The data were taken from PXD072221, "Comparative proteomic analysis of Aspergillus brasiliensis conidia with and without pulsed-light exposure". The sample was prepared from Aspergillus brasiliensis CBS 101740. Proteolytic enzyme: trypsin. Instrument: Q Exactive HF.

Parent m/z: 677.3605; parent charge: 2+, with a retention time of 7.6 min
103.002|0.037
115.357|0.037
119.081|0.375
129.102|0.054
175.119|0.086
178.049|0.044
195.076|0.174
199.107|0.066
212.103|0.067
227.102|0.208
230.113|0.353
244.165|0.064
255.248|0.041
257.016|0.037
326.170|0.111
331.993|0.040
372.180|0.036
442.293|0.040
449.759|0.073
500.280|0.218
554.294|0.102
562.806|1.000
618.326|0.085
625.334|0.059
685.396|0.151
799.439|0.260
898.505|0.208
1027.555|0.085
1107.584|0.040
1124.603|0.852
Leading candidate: TQPEVNGKPVER
Assignment confidence: 0.99
Alternatives: none
Mods: none
Molecular formula: C57H96N18O20
Share of listed intensity explained: 80%
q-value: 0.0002
Source protein: Elongation factor 2 (ASPBRDRAFT_400991, A0A1L9UWY7)
Location: 249-260
What each peak is:
175.119 → y1
199.107 → internal PE-CO
212.103 → b2-H2O
227.102 → internal PE
230.113 → b2
326.170 → internal PEV
449.759 → y8^2+
500.280 → y4
554.294 → y10-NH3^2+
562.806 → y10^2+
618.326 → y11-NH3^2+
625.334 → internal PEVNGK
685.396 → y6
799.439 → y7
898.505 → y8
1027.555 → y9
1107.584 → y10-NH3
1124.603 → y10